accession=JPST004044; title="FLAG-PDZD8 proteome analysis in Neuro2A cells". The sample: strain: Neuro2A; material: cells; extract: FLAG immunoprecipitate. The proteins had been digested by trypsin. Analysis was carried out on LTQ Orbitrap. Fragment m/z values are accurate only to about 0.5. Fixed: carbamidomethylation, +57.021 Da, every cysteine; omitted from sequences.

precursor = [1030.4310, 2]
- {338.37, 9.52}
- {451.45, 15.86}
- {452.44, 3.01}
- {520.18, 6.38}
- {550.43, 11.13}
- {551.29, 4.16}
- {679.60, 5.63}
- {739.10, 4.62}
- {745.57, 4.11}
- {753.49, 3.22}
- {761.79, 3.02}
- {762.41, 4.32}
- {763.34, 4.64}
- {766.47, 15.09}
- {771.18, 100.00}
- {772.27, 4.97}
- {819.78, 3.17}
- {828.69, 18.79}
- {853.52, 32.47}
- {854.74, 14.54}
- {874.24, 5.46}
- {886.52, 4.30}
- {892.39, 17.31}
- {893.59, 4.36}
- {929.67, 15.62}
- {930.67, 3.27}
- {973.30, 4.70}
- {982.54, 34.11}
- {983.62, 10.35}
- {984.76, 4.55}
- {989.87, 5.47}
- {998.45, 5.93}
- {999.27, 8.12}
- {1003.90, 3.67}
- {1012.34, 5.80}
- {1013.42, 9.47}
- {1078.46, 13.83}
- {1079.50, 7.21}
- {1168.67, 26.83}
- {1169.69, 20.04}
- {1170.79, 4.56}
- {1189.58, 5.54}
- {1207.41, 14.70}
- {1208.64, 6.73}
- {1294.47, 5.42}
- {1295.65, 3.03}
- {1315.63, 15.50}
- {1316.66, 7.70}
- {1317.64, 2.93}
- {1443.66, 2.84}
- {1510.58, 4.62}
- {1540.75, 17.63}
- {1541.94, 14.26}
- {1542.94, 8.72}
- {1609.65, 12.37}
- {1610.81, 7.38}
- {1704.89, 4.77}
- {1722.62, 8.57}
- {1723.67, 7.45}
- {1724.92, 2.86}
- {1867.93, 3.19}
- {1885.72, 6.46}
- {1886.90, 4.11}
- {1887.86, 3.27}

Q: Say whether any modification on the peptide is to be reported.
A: Yes. Modification list: oxidation on M8.

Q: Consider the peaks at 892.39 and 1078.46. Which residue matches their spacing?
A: Subtraction gives 186.07, which matches the residue mass of tryptophan (W) (186.08).

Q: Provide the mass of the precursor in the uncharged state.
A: The calculation (m/z − 1.00728) × 2 returns 2058.847 Da.

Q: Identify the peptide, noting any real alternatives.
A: DSSDDPQM[+15.9949]WESSEVLYR - 0.99

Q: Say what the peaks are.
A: y2 (338.37), y3 (451.45), y3 iso1 (452.44), b5 (520.18), y4 (550.43), y4 iso1 (551.29), y5 (679.60), y6 (766.47), y12^2 (771.18), y13^2 (828.69), y7 (853.52), b8-H2O (874.24), b8 (892.39), b8 iso1 (893.59), y15^2 (929.67), y8 (982.54), y8 iso1 (983.62), b9 (1078.46), b9 iso1 (1079.50), y9 (1168.67), y9 iso1 (1169.69), b10-H2O (1189.58), b10 (1207.41), b11 (1294.47), b11 iso1 (1295.65), y10 (1315.63), y10 iso1 (1316.66), y11 (1443.66), b13 (1510.58), y12 (1540.75), y12 iso1 (1541.94), b14 (1609.65), b14 iso1 (1610.81), b15 (1722.62), b15 iso1 (1723.67), b16-H2O (1867.93), b16 (1885.72), b16 iso1 (1886.90)

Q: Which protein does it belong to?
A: PDZ domain-containing protein 8 (Pdzd8, B9EJ80), residues 664 to 680.

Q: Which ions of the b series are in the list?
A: b5, b8, b9, b10, b11, b13, b14, b15 and b16.

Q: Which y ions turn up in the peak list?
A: y2, y3, y4, y5, y6, y7, y8, y9, y10, y11, y12, y13 and y15.